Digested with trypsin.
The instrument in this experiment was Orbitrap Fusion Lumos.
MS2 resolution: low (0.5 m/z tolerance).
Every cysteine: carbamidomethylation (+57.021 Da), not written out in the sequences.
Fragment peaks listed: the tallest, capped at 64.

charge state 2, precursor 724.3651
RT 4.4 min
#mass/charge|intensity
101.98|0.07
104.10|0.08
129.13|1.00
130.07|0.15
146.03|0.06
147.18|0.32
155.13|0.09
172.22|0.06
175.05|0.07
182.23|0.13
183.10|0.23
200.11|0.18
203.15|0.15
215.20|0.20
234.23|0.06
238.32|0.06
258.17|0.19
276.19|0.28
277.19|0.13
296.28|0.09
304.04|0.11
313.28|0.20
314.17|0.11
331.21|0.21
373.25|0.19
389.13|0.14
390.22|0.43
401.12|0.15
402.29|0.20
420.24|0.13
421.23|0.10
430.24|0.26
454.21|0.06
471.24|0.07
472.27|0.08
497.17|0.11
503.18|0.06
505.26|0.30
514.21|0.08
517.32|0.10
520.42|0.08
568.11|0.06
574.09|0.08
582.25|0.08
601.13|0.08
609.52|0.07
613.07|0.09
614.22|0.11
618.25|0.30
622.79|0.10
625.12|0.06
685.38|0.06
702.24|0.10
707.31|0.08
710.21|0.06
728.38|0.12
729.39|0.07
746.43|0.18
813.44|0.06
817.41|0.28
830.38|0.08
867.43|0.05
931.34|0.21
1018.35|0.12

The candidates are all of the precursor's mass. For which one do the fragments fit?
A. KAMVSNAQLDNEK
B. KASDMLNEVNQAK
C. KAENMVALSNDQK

KAMVSNAQLDNEK, labeled A. The b and y ion matches total 18 for A, 4 for B and 7 for C.

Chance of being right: 99%
Fragment ions: 104.10 (immonium M), 129.13 (y1-18), 147.18 (y1), 172.22 (a2), 182.23 (b2-18), 183.10 (b2-17), 200.11 (b2), 258.17 (y2-18), 276.19 (y2), 313.28 (b3-18), 331.21 (b3), 390.22 (y3), 402.29 (a4), 430.24 (b4), 472.27 (b9^2), 505.26 (y4), 517.32 (b5), 614.22 (b6-17), 618.25 (y5), 685.38 (b7-17), 702.24 (b7), 728.38 (y6-18), 746.43 (y6), 813.44 (b8-17), 817.41 (y7), 830.38 (b8), 931.34 (y8)